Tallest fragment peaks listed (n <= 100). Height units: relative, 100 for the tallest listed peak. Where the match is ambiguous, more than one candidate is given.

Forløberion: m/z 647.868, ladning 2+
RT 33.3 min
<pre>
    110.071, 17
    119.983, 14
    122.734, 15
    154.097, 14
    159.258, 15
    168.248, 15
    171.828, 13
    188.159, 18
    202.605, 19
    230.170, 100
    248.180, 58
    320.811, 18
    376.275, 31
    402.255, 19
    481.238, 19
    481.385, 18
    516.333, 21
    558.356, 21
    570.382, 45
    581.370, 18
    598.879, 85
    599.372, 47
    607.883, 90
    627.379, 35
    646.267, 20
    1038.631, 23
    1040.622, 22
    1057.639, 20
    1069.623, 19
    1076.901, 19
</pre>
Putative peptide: [TMT6plex]-TARS[Phospho]PPK[TMT6plex], highly likely, 95%
Modified residues: a TMT 6/10/11-plex tag on the N-terminus, phosphorylation on S4 and a TMT 6/10/11-plex tag on K7; Calculated mass: 1293.7212 Da; Bonds covered: 4 of 6; Protein match: Zinc finger protein 40 (HIVEP1, P15822); Position in protein: 229-235; Residues whose order the peaks leave open: T1-A2
Matched peaks: 376.275 y1, 570.382 y3, 402.255 b2, 558.356 b3, 627.379 b4-H3PO4, 598.879 prec-H3PO4(2+), 230.170 intact tag

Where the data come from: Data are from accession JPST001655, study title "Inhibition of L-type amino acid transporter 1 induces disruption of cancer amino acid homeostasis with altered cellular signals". Organism(s): Homo sapiens. Protease for the digest: trypsin. Acquisition was done on Q Exactive.